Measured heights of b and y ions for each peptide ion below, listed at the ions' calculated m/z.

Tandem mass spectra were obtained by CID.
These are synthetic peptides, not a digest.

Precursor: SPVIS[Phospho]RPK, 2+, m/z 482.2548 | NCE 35
390.212 ... 999 = y6^2+
438.739 ... 759 = y7^2+
567.265 ... 639 = y4
680.349 ... 599 = y5
284.160 ... 500 = b3
400.267 ... 400 = y3
397.245 ... 380 = b4
779.418 ... 270 = y6
185.092 ... 180 = b2
244.166 ... 180 = y2
720.344 ... 180 = b6
564.243 ... 160 = b5
409.202 ... 120 = b7^2+
817.397 ... 90 = b7
147.113 ... 60 = y1
360.676 ... 40 = b6^2+

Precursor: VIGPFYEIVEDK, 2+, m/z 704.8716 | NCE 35
598.795 ... 999 = y10^2+
1196.583 ... 839 = y10
655.337 ... 140 = y11^2+
1139.562 ... 140 = y9
570.285 ... 130 = y9^2+
677.366 ... 100 = b6
732.377 ... 100 = y6
895.441 ... 90 = y7
490.251 ... 70 = y4
391.182 ... 50 = y3
603.335 ... 50 = y5
213.160 ... 40 = b2
262.140 ... 40 = y2
806.408 ... 40 = b7
919.492 ... 40 = b8
1018.561 ... 40 = b9
1042.509 ... 40 = y8
1147.603 ... 40 = b10
270.181 ... 30 = b3
521.758 ... 30 = y8^2+
514.302 ... 20 = b5
1262.630 ... 20 = b11

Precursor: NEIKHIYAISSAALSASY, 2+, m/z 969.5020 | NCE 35
1082.599 ... 999 = b9
878.965 ... 549 = b17^2+
835.449 ... 400 = b16^2+
699.872 ... 380 = b13^2+
756.414 ... 360 = b14^2+
856.405 ... 350 = y9
898.478 ... 310 = b7
735.415 ... 300 = b6
799.930 ... 290 = b15^2+
1398.738 ... 270 = b13
1327.700 ... 260 = b12
1169.631 ... 230 = b10
1511.822 ... 230 = b14
769.373 ... 170 = y8
791.417 ... 170 = y15^2+
847.959 ... 140 = y16^2+
611.304 ... 120 = y6
540.266 ... 90 = y5
664.354 ... 90 = b12^2+
1256.663 ... 90 = b11
1203.589 ... 80 = y12
1040.526 ... 70 = y11
682.341 ... 60 = y7
1453.732 ... 60 = y14
357.177 ... 50 = b3
912.481 ... 50 = y17^2+
427.182 ... 40 = y4
727.370 ... 40 = y14^2+
541.803 ... 30 = b9^2+
628.835 ... 30 = b11^2+
1581.827 ... 30 = y15
340.150 ... 20 = y3
485.272 ... 20 = b4
622.331 ... 20 = b5
1598.854 ... 20 = b15

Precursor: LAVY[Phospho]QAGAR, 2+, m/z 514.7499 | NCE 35
422.689 ... 999 = y7^2+
745.303 ... 310 = y6
844.371 ... 280 = y7
458.208 ... 220 = y8^2+
303.178 ... 130 = y3
374.215 ... 100 = y4
502.273 ... 100 = y5
185.128 ... 80 = b2
726.322 ... 50 = b6
527.227 ... 40 = b4
655.285 ... 40 = b5
175.119 ... 30 = y1
246.156 ... 30 = y2
284.197 ... 30 = b3
783.344 ... 30 = b7
854.381 ... 30 = b8
915.408 ... 30 = y8

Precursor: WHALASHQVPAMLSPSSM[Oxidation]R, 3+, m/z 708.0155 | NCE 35
515.765 ... 999 = b9^2+
680.303 ... 839 = y6
546.762 ... 809 = y10^2+
593.271 ... 739 = y5
765.388 ... 669 = b14^2+
1092.518 ... 649 = y10
721.872 ... 629 = b13^2+
665.330 ... 519 = b12^2+
1030.522 ... 480 = b9
899.951 ... 470 = y17^2+
466.230 ... 460 = b8^2+
793.387 ... 260 = y7
900.946 ... 250 = b17^2+
666.336 ... 240 = b6
599.809 ... 230 = b11^2+
324.146 ... 170 = b2
803.395 ... 150 = b7
864.432 ... 140 = y16^2+
924.428 ... 140 = y8
508.267 ... 130 = b4
596.297 ... 110 = y11^2+
564.291 ... 100 = b10^2+
660.326 ... 90 = y12^2+
807.890 ... 80 = y15^2+
974.464 ... 80 = b18^2+
462.717 ... 70 = y8^2+
496.218 ... 70 = y4
579.304 ... 70 = b5
395.183 ... 60 = b3
498.236 ... 60 = y9^2+
772.371 ... 60 = y14^2+
995.465 ... 60 = y9
297.139 ... 50 = y5^2+
322.154 ... 50 = y2
857.430 ... 50 = b16^2+
340.655 ... 40 = y6^2+
402.201 ... 40 = b7^2+
728.855 ... 40 = y13^2+
931.453 ... 40 = b8
397.197 ... 30 = y7^2+
813.914 ... 30 = b15^2+
968.480 ... 30 = y18^2+
1191.586 ... 30 = y11
1198.612 ... 30 = b11
254.637 ... 20 = b4^2+
333.672 ... 20 = b6^2+
1329.652 ... 20 = b12
248.613 ... 10 = y4^2+
409.186 ... 10 = y3

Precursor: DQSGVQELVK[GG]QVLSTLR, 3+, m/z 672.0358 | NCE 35
886.007 ... 999 = y15^2+
589.367 ... 929 = y5
476.283 ... 460 = y4
713.370 ... 400 = b12^2+
842.491 ... 250 = y14^2+
956.468 ... 220 = b9
529.819 ... 200 = y8^2+
764.446 ... 200 = y12^2+
769.912 ... 200 = b13^2+
688.435 ... 190 = y6
579.354 ... 170 = y9^2+
244.093 ... 140 = b2
389.251 ... 120 = y3
816.494 ... 120 = y7
813.428 ... 90 = b14^2+
857.400 ... 90 = b8
599.807 ... 70 = b10^2+
487.215 ... 60 = b5
615.273 ... 60 = b6
663.836 ... 50 = b11^2+
288.203 ... 40 = y2
331.125 ... 40 = b3
700.417 ... 40 = y11^2+
744.316 ... 40 = b7
635.896 ... 30 = y10^2+
920.494 ... 30 = b16^2+
408.751 ... 20 = y7^2+
1058.632 ... 20 = y8
1198.606 ... 20 = b10
388.146 ... 10 = b4

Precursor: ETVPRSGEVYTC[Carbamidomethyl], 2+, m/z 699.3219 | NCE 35
1068.478 ... 999 = y9
955.484 ... 879 = b9
1118.548 ... 869 = b10
534.743 ... 689 = y9^2+
280.096 ... 569 = y2
443.159 ... 569 = y3
1219.595 ... 569 = b11
584.277 ... 290 = y10^2+
610.301 ... 230 = b11^2+
856.416 ... 190 = b8
542.228 ... 150 = y4
583.320 ... 70 = b5
815.324 ... 70 = y7
330.166 ... 50 = b3
671.271 ... 50 = y5
559.777 ... 40 = b10^2+
670.352 ... 40 = b6
728.292 ... 40 = y6
1167.546 ... 40 = y10
727.373 ... 30 = b7
971.425 ... 30 = y8
231.098 ... 10 = b2
486.216 ... 10 = y8^2+
634.801 ... 10 = y11^2+

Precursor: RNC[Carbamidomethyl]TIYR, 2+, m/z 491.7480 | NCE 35
808.377 ... 999 = b6
645.314 ... 935 = b5
826.388 ... 677 = y6
175.119 ... 612 = y1
413.697 ... 354 = y6^2+
712.345 ... 354 = y5
451.266 ... 322 = y3
338.182 ... 193 = y2
431.182 ... 193 = b3
532.230 ... 193 = b4
552.314 ... 129 = y4
271.151 ... 97 = b2
276.661 ... 64 = y4^2+
323.160 ... 64 = b5^2+
404.692 ... 64 = b6^2+
266.618 ... 32 = b4^2+

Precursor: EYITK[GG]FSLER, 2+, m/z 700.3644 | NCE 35
651.346 ... 999 = y5
554.311 ... 789 = y8^2+
504.278 ... 679 = y4
994.532 ... 589 = y7
497.769 ... 500 = y7^2+
893.484 ... 310 = y6
635.843 ... 240 = y9^2+
417.246 ... 230 = y3
293.113 ... 160 = b2
749.383 ... 160 = b5
304.162 ... 130 = y2
896.451 ... 120 = b6
1096.567 ... 100 = b8
1107.616 ... 90 = y8
507.245 ... 80 = b4
406.197 ... 70 = b3
447.246 ... 70 = y6^2+
1225.610 ... 70 = b9
548.787 ... 50 = b8^2+
613.309 ... 50 = b9^2+
983.483 ... 50 = b7
326.177 ... 30 = y5^2+
492.245 ... 20 = b7^2+

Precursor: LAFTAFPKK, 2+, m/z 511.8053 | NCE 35
419.745 ... 999 = y7^2+
838.482 ... 729 = y7
455.263 ... 619 = y8^2+
691.414 ... 450 = y6
590.366 ... 390 = y5
372.261 ... 220 = y3
433.245 ... 220 = b4
185.128 ... 200 = b2
909.519 ... 170 = y8
519.329 ... 160 = y4
651.350 ... 110 = b6
332.197 ... 80 = b3
275.208 ... 40 = y2
438.753 ... 40 = b8^2+
876.498 ... 40 = b8
346.211 ... 30 = y6^2+
260.168 ... 20 = y4^2+
748.403 ... 20 = b7
295.687 ... 10 = y5^2+